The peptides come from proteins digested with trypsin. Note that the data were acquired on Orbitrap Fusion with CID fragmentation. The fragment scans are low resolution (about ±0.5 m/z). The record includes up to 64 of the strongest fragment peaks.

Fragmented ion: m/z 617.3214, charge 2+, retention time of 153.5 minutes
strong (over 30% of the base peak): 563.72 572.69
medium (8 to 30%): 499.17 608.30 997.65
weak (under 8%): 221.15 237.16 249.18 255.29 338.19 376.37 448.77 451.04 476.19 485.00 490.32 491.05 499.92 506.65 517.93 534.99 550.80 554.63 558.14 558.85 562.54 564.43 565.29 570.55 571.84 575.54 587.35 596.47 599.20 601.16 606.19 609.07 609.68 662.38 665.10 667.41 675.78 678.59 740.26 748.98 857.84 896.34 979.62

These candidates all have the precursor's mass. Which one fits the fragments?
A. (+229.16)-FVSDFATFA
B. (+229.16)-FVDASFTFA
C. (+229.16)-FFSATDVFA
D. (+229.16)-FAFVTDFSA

B

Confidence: confident, 99%
Marked peaks: 237.16 is y2, 338.19 is y3, 572.69 is y5, 662.38 is b4, 896.34 is b6, 997.65 is b7, 979.62 is b7-H2O, 608.30 is precursor-H2O 2+